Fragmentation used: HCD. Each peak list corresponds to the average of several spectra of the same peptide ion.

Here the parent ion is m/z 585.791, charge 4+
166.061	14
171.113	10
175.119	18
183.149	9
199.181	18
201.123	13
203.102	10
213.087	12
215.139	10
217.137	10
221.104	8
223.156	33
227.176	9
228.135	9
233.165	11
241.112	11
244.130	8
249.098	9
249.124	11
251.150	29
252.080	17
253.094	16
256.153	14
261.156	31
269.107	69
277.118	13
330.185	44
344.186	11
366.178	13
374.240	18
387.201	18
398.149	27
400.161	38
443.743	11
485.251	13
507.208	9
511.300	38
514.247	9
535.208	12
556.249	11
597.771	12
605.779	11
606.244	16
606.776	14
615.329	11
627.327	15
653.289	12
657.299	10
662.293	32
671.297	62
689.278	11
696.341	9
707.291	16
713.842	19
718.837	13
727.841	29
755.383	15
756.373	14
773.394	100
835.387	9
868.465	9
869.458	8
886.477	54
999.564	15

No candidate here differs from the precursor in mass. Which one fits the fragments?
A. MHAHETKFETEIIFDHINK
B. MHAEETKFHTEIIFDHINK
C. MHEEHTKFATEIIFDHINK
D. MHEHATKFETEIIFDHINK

Option: D; peptide: MHEHATKFETEIIFDHINK. Compare the matched b and y ions: 18 for A, 15 for B, 16 for C and 20 for D.

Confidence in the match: 0.99
Peak labels:
261.156 → y2
374.240 → y3
511.300 → y4
256.153 → y4(2+)
773.394 → y6
387.201 → y6(2+)
886.477 → y7
443.743 → y7(2+)
999.564 → y8
615.329 → y10(2+)
269.107 → b2
398.149 → b3
535.208 → b4
606.244 → b5
707.291 → b6
835.387 → b7
556.249 → b9(2+)
606.776 → b10(2+)
671.297 → b11(2+)
727.841 → b12(2+)
244.130 → y2-NH3
755.383 → y6-H2O
756.373 → y6-NH3
868.465 → y7-H2O
869.458 → y7-NH3
689.278 → b6-H2O
597.771 → b10-H2O(2+)
662.293 → b11-H2O(2+)
718.837 → b12-H2O(2+)
241.112 → a2
507.208 → a4
199.181 → int. II-CO
223.156 → int. HI-CO
227.176 → int. II
228.135 → int. IN
249.124 → int. FE-CO
251.150 → int. HI
253.094 → int. DH
277.118 → int. FE
344.186 → int. TEI
366.178 → int. DHI
400.161 → int. FDH